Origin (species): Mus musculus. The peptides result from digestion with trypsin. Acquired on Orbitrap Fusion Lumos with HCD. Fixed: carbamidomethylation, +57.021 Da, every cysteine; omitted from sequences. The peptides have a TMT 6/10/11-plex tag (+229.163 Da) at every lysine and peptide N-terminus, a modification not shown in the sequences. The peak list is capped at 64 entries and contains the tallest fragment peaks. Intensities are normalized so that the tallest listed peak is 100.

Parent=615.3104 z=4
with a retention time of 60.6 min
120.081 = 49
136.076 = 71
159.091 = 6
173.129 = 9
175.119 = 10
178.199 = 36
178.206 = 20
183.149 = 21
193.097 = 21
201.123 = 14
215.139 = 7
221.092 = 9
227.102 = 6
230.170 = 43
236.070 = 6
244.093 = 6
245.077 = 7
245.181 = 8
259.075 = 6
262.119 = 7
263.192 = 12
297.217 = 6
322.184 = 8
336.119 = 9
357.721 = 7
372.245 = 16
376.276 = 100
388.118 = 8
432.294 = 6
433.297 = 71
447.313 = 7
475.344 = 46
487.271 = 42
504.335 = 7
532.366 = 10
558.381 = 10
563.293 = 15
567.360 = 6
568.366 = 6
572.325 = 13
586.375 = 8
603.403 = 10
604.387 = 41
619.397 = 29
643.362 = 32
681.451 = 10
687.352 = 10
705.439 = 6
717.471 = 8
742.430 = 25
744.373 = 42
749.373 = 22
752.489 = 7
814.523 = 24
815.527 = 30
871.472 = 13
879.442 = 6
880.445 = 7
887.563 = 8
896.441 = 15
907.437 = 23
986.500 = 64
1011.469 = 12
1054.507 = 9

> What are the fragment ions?
376.276: y1; 475.344: y2; 604.387: y3; 717.471: y4; 814.523: y5; 372.245: b2; 487.271: b3; 687.352: b5; 744.373: b6; 907.437: b7; 1054.507: b8; 586.375: y3-H2O; 879.442: a7; 193.097: int(GY-CO); 221.092: int(GY); 244.093: int(NE); 245.077: int(N[Deamidated]E); 262.119: int(FN); 120.081: Imm-F; 136.076: Imm-Y; 230.170: whole tag

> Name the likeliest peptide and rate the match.
1. AAN[Deamidated]EAGYFNEEM[Oxidation]APIEVK (prob. 0.99)